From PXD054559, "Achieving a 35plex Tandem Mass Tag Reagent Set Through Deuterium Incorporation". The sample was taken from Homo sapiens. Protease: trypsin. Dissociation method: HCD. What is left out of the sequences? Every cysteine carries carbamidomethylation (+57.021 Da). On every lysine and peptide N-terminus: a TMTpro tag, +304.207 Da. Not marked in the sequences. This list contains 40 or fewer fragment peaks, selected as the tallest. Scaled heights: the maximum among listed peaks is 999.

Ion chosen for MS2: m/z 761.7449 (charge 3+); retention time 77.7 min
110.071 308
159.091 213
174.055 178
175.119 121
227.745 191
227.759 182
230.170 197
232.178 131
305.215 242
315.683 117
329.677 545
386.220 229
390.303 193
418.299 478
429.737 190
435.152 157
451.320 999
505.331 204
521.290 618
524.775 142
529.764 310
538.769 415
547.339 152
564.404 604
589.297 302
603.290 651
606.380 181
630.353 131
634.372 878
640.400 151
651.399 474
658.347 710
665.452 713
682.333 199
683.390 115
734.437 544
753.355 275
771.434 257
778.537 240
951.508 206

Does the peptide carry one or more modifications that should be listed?
Yes, namely dioxidation on W6.

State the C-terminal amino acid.
Lysine (K).

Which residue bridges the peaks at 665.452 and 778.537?
That is a gap of 113.085, so it matches leucine or isoleucine (L/I) (residue mass 113.084).

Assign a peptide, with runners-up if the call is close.
TDHLSW(diox)EWNLTIK [90%]

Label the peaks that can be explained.
110.071 (immonium H) | 159.091 (immonium W) | 305.215 (cleaved tag) | 329.677 (b3^2+) | 386.220 (b4^2+) | 429.737 (b5^2+) | 435.152 (internal SW(diox)E) | 451.320 (y1) | 521.290 (b2) | 529.764 (b6-H2O^2+) | 538.769 (b6^2+) | 564.404 (y2) | 603.290 (b7^2+) | 630.353 (a3) | 658.347 (b3) | 665.452 (y3) | 753.355 (b9^2+) | 771.434 (b4) | 778.537 (y4)

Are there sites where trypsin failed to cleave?
No.